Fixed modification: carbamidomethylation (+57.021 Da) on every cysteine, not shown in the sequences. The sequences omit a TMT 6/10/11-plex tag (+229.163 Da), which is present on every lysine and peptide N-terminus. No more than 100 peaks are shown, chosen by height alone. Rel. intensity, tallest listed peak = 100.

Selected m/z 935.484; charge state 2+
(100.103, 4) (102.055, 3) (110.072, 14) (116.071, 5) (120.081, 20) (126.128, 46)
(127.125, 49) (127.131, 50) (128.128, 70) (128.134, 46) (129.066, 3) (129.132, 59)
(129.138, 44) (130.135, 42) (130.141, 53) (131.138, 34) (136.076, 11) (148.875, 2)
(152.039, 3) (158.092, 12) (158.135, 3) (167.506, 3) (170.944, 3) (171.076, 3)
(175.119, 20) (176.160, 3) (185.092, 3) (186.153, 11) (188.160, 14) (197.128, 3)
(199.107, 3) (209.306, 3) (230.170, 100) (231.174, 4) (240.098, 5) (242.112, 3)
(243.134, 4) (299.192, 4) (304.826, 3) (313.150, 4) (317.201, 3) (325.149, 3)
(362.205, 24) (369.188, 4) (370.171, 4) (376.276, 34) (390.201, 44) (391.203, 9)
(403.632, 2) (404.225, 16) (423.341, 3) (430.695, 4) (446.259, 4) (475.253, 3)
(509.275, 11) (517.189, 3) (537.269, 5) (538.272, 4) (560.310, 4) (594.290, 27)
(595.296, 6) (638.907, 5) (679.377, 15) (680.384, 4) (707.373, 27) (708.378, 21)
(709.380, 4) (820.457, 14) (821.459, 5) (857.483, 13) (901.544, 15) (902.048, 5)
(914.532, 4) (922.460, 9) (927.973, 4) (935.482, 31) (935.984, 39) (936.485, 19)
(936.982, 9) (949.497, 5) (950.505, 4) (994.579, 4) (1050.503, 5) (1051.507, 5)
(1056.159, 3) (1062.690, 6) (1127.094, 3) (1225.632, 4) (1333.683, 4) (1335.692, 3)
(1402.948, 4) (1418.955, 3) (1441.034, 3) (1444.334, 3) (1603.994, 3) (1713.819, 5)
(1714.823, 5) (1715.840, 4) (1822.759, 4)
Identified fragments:
immonium E: 102.055
immonium F: 120.081
reporter: 126.128
reporter: 127.125
reporter: 127.131
reporter: 128.128
reporter: 128.134
reporter: 129.132
reporter: 129.138
reporter: 130.135
reporter: 130.141
reporter: 131.138
y1-NH3: 158.092
y1: 175.119
intact tag: 230.170
intact tag M+1: 231.174
a1: 362.205
b1: 390.201
b1 M+1: 391.203
y3: 404.225
a2: 509.275
b2: 537.269
b3: 594.290
b3 M+1: 595.296
a4: 679.377
a4 M+1: 680.384
b4: 707.373
b4 M+1: 708.378
b4 M+2: 709.380
b5: 820.457
b5 M+1: 821.459
precursor(2+): 935.482
precursor(2+) M+1: 935.984
precursor(2+) M+2: 936.485
precursor(2+) M+3: 936.982
b6: 949.497
b6 M+1: 950.505
y9: 1050.503
y9 M+1: 1051.507
y12: 1333.683
Match: CFGLIESSTLEQTR (0.99)
Backbone bonds with an ion: 8 of 13; From protein: Proteasome activator complex subunit 4 (Psme4, Q5SSW2); Position in protein: 554-567; Precursor neutral mass: 1868.953 Da; Stretches of unproven order: S7-E11, Q12-T13

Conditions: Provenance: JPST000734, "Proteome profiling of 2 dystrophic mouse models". Organism(s): Mus musculus. Sample details: strain: C57BL/6 background; material: tibialis anterior muscle; health: mixed: healthy and Duchenne muscular dystrophy models; multiplexed genotypes: wild type, mdx, mdx52 (3 mice each); fraction: IEF fraction 50. The digestion used trypsin. How were the spectra acquired? On Q Exactive, using HCD.